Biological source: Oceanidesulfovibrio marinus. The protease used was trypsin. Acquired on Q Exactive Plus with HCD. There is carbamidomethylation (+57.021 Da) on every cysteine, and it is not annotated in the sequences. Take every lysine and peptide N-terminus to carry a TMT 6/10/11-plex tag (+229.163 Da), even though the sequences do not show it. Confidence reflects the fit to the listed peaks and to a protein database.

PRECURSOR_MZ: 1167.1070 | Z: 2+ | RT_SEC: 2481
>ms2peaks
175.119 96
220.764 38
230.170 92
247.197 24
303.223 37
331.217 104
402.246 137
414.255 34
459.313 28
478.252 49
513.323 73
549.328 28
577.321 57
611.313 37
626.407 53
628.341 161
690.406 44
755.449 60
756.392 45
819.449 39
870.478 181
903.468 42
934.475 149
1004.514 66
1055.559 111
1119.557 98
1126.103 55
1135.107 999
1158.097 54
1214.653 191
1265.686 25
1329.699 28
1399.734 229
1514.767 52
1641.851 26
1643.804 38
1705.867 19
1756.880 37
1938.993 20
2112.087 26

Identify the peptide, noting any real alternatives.
#1 TM[+15.9949]VLEDGQPITFQPEGGIR	99%

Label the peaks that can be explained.
1135.107 → precursor-CH4SO++
1399.734 → y13+
1214.653 → y11+
870.478 → b6-CH4SO+
628.341 → y6+
934.475 → b6+
402.246 → y4+
1055.559 → b8-CH4SO+
331.217 → b1+
1119.557 → b8+
175.119 → y1+
230.170 → whole tag
513.323 → b3-CH4SO+
1004.514 → y9+
755.449 → b5-CH4SO+
577.321 → b3+
1158.097 → precursor-H2O++
626.407 → b4-CH4SO+
1514.767 → y14+
478.252 → b2+
756.392 → y7+
690.406 → b4+
903.468 → y8+
819.449 → b5+
1643.804 → y15+
611.313 → y6-NH3+
303.223 → a1+
1756.880 → y16+
414.255 → b2-CH4SO+
1329.699 → b10+
549.328 → a3+
1265.686 → b10-CH4SO+
1938.993 → y18-CH4SO+
1705.867 → b13+

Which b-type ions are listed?
b1, b2, b3, b4, b5, b6, b8, b10 and b13.